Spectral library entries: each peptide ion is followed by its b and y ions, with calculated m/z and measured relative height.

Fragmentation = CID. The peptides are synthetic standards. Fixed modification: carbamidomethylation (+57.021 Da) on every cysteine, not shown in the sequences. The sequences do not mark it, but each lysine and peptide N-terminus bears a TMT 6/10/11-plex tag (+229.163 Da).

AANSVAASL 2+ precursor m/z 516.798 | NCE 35
<pre>
219.1339 | 44 <y(2)>,
290.1711 | 11 <y(3)>,
361.2082 | 15 <y(4)>,
372.2444 | 33 <b(2)>,
460.2766 | 19 <y(5)>,
486.2874 | 7 <b(3)>,
672.3878 | 26 <b(5)>,
743.4249 | 26 <b(6)>,
814.4620 | 100 <b(7)>
</pre>

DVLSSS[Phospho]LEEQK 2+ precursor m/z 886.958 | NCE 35
<pre>
345.1971 | 20 <b(1)>,
376.2757 | 100 <y(1)>,
444.2656 | 22 <b(2)>,
504.3343 | 75 <y(2)>,
521.7546 | 1 <y(6)(2+)>,
557.3496 | 41 <b(3)>,
565.2706 | 2 <y(7)(2+)>,
633.3769 | 30 <y(3)>,
644.3817 | 29 <b(4)>,
665.3287 | 2 <y(9)(2+)>,
714.8629 | 90 <y(10)(2+)>,
731.4137 | 82 <b(5)>,
762.4195 | 23 <y(4)>,
875.5035 | 23 <y(5)>,
898.4120 | 1 <b(6)>,
1011.4961 | 2 <b(7)>,
1042.5020 | 18 <y(6)>,
1129.5339 | 6 <y(7)>,
1140.5387 | 12 <b(8)>,
1216.5660 | 16 <y(8)>,
1269.5813 | 15 <b(9)>,
1329.6500 | 10 <y(9)>,
1397.6399 | 17 <b(10)>,
1428.7185 | 18 <y(10)>
</pre>

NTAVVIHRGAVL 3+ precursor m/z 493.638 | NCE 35
<pre>
231.1703 | 4 <y(2)>,
326.6981 | 22 <y(6)(2+)>,
344.2131 | 3 <b(1)>,
359.2289 | 1 <y(4)>,
383.2401 | 28 <y(7)(2+)>,
432.7743 | 31 <y(8)(2+)>,
445.2608 | 10 <b(2)>,
482.3085 | 19 <y(9)(2+)>,
515.3300 | 22 <y(5)>,
516.2979 | 49 <b(3)>,
560.8431 | 24 <b(8)(2+)>,
589.3538 | 4 <b(9)(2+)>,
615.3663 | 94 <b(4)>,
624.8724 | 90 <b(10)(2+)>,
652.3889 | 88 <y(6)>,
674.4066 | 100 <b(11)(2+)>,
714.4348 | 60 <b(5)>,
765.4730 | 51 <y(7)>,
827.5188 | 13 <b(6)>,
864.5414 | 19 <y(8)>,
963.6098 | 3 <y(9)>
</pre>

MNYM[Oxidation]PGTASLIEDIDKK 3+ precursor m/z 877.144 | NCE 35
<pre>
367.2704 | 100 <y(2)(2+)>,
376.2757 | 17 <y(1)>,
481.3260 | 50 <y(4)(2+)>,
538.8394 | 17 <y(5)(2+)>,
659.9028 | 17 <y(7)(2+)>,
733.5336 | 17 <y(2)>,
785.3524 | 67 <b(4)>,
846.0032 | 17 <y(11)(2+)>,
848.5605 | 33 <y(3)>,
923.0403 | 33 <y(13)(2+)>,
1205.7142 | 50 <y(6)>,
1896.8921 | 17 <b(15)>
</pre>

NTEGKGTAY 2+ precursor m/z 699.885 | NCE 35
<pre>
253.1183 | 2 <y(2)>,
344.2131 | 24 <b(1)>,
411.1874 | 2 <y(4)>,
413.2370 | 1 <y(6)(2+)>,
445.2608 | 11 <b(2)>,
477.7583 | 1 <y(7)(2+)>,
494.7950 | 28 <b(5)(2+)>,
523.3057 | 18 <b(6)(2+)>,
528.2822 | 3 <y(8)(2+)>,
573.8296 | 61 <b(7)(2+)>,
574.3034 | 82 <b(3)>,
609.3481 | 100 <b(8)(2+)>,
631.3249 | 7 <b(4)>,
768.4453 | 7 <y(5)>,
825.4668 | 61 <y(6)>,
954.5094 | 16 <y(7)>,
988.5828 | 4 <b(5)>,
1045.6042 | 2 <b(6)>,
1055.5570 | 30 <y(8)>
</pre>

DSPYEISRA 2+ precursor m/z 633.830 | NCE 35
<pre>
246.1561 | 1 <y(2)>,
333.1881 | 5 <y(3)>,
345.1971 | 51 <b(1)>,
432.2292 | 22 <b(2)>,
446.2722 | 52 <y(4)>,
529.2819 | 4 <b(3)>,
575.3148 | 16 <y(5)>,
589.3062 | 92 <b(8)(2+)>,
692.3453 | 25 <b(4)>,
738.3781 | 5 <y(6)>,
821.3879 | 100 <b(5)>,
835.4308 | 41 <y(7)>,
922.4629 | 77 <y(8)>,
934.4719 | 30 <b(6)>,
1021.5040 | 13 <b(7)>
</pre>

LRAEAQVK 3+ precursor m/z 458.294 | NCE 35
<pre>
188.6415 | 3 <y(1)(2+)>,
238.1757 | 2 <y(2)(2+)>,
250.1813 | 14 <b(2)(2+)>,
285.6999 | 6 <b(3)(2+)>,
302.2050 | 2 <y(3)(2+)>,
337.7236 | 3 <y(4)(2+)>,
343.2543 | 13 <b(1)>,
350.2212 | 61 <b(4)(2+)>,
376.2757 | 100 <y(1)>,
385.7397 | 14 <b(5)(2+)>,
402.2448 | 3 <y(5)(2+)>,
437.7634 | 34 <y(6)(2+)>,
449.7690 | 65 <b(6)(2+)>,
475.3441 | 62 <y(2)>,
499.3554 | 22 <b(2)>,
515.8140 | 9 <y(7)(2+)>,
570.3925 | 5 <b(3)>,
603.4027 | 20 <y(3)>,
674.4398 | 26 <y(4)>,
699.4351 | 5 <b(4)>,
770.4722 | 5 <b(5)>,
803.4824 | 2 <y(5)>,
874.5195 | 3 <y(6)>,
898.5308 | 6 <b(6)>,
997.5992 | 6 <b(7)>
</pre>